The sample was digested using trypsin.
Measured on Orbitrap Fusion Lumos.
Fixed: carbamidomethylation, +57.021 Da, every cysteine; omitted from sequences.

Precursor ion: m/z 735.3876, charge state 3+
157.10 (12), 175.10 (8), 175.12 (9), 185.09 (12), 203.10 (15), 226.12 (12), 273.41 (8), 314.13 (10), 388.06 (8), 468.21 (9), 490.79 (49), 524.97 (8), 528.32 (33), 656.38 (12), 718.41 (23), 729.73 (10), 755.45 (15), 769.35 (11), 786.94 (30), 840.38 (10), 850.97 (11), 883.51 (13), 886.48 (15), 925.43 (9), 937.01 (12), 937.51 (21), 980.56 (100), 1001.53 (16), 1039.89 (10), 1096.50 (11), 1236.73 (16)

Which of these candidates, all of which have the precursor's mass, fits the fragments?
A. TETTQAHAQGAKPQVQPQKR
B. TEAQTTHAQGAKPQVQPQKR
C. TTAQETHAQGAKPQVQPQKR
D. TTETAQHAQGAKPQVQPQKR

D = TTETAQHAQGAKPQVQPQKR.

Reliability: near certain, 99%
Identified fragments: y1 +R 175.12 | y4 +PQK 528.32 | y5 +Q 656.38 | y6 +V 755.45 | y7 +Q 883.51 | y8 +P 980.56 | y8++ 490.79 | y11 +GAK 1236.73 | y13++ +AQ 718.41 | y14++ +H 786.94 | y15++ +Q 850.97 | y16++ +A 886.48 | y17++ +T 937.01 | y18++ +E 1001.53 | b2 +TT 203.10 | b7 769.35 | b8 +A 840.38 | b11 +QGA 1096.50 | b2-H2O 185.09 | b3-H2O 314.13 | a2 175.10 | internal-PQ 226.12 | y17++ iso1 937.51